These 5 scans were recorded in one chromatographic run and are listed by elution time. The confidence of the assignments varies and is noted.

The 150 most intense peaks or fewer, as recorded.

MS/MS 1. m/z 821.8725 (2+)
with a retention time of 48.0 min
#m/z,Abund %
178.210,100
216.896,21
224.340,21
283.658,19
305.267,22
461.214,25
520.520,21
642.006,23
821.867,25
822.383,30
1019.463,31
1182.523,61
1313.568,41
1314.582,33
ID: K(gg)SMYEEEINETR [90%]
Theoretical neutral mass: 1641.7304 Da
Cleavages seen: 3 of 11
What each peak is: {"461.21": "b3", "821.87": "prec^2+", "1019.46": "y8", "1182.52": "y9", "1313.57": "y10", "1314.58": "y10 isotope"}

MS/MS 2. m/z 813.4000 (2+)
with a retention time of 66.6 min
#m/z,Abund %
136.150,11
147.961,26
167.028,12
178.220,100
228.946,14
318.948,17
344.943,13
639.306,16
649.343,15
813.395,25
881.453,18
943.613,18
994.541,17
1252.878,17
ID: (pyro)-QYAGTGALK(gg)TDFTR [60%] or another sequence or form [40%]
What each peak is: {"639.31": "y5", "813.40": "prec^2+", "881.45": "y6", "994.54": "y7"}

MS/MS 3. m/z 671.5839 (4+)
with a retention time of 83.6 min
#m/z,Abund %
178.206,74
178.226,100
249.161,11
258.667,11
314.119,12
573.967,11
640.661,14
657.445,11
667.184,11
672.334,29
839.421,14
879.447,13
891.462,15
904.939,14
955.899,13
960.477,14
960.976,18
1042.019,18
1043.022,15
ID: EMLNLYIENEGK(gg)MIMQDKLEK [55%] or another sequence or form [45%]
What each peak is: {"640.66": "y15^3+", "839.42": "y13^2+", "891.46": "y7", "960.48": "y15^2+", "960.98": "y15^2+ isotope", "1042.02": "y16^2+"}

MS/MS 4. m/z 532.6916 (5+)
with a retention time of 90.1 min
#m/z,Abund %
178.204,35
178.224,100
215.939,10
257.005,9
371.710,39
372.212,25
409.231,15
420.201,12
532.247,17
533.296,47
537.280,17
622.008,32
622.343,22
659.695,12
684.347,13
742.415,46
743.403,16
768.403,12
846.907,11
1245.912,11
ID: AHAASVFLTLLHFDSPPIPHVPHR [60%] or another sequence or form [40%]
What each peak is: {"371.71": "y6^2+", "372.21": "y6^2+ isotope", "409.23": "y3", "420.20": "b5-H2O", "537.28": "b6", "684.35": "b7", "742.42": "y6", "768.40": "y13^2+"}

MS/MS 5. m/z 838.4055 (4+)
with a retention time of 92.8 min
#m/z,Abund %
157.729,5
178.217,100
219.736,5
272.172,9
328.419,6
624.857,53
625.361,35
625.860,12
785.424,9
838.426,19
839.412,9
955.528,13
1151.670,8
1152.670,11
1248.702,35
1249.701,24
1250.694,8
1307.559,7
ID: EENDLGLFGYWQTEEYQPPVAVDGK(gg)VPR [60%] or another sequence or form [40%]
What each peak is: {"272.17": "y2", "624.86": "y11^2+", "625.36": "y11^2+ isotope", "625.86": "y11^2+ 2nd isotope", "785.42": "y6", "955.53": "y8", "1151.67": "y10", "1152.67": "y10 isotope", "1248.70": "y11", "1249.70": "y11 isotope", "1250.69": "y11 2nd isotope", "1307.56": "b11-NH3"}

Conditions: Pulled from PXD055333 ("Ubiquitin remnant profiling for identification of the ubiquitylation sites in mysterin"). The sample originates from Homo sapiens. Experimental condition: strain: HEK293T; material: cells; extract: K-ε-GG ubiquitin remnant peptide enrichment. The proteins underwent trypsin digestion. Fragmentation was carried out by HCD, with Orbitrap Fusion Lumos as the instrument.